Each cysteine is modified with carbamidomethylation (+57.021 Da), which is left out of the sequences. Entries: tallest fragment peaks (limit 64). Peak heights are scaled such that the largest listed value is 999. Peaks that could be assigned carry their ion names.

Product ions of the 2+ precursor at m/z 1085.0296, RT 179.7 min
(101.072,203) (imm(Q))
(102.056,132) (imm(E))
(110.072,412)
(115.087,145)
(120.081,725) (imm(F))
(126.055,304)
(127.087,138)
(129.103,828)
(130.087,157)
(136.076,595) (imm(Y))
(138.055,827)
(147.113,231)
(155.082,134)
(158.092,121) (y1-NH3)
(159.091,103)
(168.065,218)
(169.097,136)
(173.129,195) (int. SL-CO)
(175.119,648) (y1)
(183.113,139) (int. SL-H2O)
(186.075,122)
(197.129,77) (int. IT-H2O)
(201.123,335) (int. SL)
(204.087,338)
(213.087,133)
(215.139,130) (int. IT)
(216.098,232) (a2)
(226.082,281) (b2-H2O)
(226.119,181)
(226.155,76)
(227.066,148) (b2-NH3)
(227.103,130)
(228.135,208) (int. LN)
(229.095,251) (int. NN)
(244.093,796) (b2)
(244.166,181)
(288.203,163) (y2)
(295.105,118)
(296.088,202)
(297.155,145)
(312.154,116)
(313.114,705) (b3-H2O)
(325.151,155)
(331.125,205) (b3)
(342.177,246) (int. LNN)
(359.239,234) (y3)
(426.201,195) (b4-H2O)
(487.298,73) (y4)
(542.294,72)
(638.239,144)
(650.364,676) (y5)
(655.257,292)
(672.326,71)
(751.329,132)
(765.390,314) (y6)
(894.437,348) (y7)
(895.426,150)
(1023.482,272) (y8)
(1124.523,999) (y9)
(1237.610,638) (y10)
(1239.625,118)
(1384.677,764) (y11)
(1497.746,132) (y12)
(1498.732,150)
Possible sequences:
- NESLNNLFITEEDYQALR (0.99)
Molecular formula: C94H145N25O34
Calculated mass: 2168.0386 Da
Precursor mass error: +2.8 ppm
Share of listed intensity explained: 63%
Precursor neutral mass: 2168.045 Da
Residues whose order the peaks leave open: N1-E2, L4-N6

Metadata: Material from Homo sapiens was analysed. The sample: material: peripheral blood mononuclear cells; treatment: inflammatory stimulation plus dexamethasone; extract: cytoplasmic proteins. Fragmentation technique: HCD.